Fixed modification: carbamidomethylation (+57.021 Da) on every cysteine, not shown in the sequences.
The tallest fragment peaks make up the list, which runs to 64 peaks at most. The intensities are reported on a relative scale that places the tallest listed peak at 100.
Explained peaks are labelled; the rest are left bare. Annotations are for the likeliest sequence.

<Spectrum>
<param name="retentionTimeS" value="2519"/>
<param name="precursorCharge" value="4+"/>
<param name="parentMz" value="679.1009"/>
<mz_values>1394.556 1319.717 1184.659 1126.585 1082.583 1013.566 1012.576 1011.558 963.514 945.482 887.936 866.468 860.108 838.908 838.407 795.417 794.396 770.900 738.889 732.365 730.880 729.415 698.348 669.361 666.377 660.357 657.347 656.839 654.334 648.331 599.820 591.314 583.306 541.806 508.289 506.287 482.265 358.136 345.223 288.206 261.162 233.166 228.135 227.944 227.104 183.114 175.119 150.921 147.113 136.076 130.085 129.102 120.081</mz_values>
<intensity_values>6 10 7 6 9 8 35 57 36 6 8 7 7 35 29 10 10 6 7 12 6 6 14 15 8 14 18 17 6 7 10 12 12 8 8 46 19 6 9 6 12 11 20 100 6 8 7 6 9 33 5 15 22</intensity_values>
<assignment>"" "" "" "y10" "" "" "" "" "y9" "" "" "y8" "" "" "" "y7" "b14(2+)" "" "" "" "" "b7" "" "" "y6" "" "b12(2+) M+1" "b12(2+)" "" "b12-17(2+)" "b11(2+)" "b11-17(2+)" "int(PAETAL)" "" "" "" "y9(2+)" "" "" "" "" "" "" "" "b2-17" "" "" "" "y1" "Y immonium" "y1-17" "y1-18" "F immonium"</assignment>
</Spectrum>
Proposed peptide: KDITGTLKDPENFQYPAETALAYK
Match probability: 0.90
Close rivals: none close
Calculated mass: 2712.3647 Da
Explained intensity: 33%
Backbone bonds with an ion: 9 of 23
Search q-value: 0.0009
Neutral mass: 2712.374 Da

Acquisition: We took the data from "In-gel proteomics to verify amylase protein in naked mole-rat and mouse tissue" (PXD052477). Species listed for the study: Mus musculus and Heterocephalus glaber. The study asks how naked mole-rat hearts handle glycogen under anoxia and whether amylase protein is present in naked mole-rat and mouse organs. Heart, liver and brain homogenates from both species were separated by SDS-PAGE, and bands in the expected amylase size ranges were excised and analysed by proteomics to verify amylase. Sample details: extract: in-gel tryptic digest. The sample was digested using trypsin. For these measurements the instrument was Orbitrap Exploris 480 and fragmentation was done by HCD.